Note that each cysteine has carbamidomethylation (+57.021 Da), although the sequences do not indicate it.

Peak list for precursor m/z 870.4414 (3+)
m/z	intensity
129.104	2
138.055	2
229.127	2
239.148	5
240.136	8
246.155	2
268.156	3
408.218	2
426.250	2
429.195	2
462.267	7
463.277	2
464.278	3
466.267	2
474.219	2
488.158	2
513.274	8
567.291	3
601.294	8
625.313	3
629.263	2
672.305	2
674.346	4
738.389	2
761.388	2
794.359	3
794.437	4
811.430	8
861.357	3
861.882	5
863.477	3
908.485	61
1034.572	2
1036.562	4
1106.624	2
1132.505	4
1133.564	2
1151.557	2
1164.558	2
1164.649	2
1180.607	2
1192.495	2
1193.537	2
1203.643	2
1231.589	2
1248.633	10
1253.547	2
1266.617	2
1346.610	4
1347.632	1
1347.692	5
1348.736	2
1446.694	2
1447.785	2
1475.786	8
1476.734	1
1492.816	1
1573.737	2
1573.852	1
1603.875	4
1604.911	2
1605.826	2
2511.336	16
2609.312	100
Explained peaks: 2609.312 precursor+; 908.485 y8+; 1248.633 b12-H3PO4+; 811.430 y7+; 513.274 b4+; 1475.786 b14-H3PO4+; 601.294 y5+; 1347.692 b13-H3PO4+; 1036.562 y9+; 794.437 b7+; 1346.610 b12+; 674.346 b13-H3PO4++; 1132.505 b10+; 1603.875 b15-H3PO4+; 863.477 b8-H3PO4+; 1231.589 b11+; 229.127 y2-NH3+; 246.155 y2+; 738.389 b14-H3PO4++; 1164.649 y10+; 1573.737 b14+; 1573.852 y14-H2O+
ID: VEQRPALS[Phospho]GNVDVQKPPLPEEAR, 99%
Error: +0.5 ppm | Backbone bonds with an ion: 11 of 22 | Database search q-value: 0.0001

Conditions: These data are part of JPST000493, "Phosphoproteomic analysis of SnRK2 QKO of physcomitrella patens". Experimental condition: organism: Physcomitrella patens. Proteins were cut into peptides with trypsin. Acquired on TripleTOF 5600.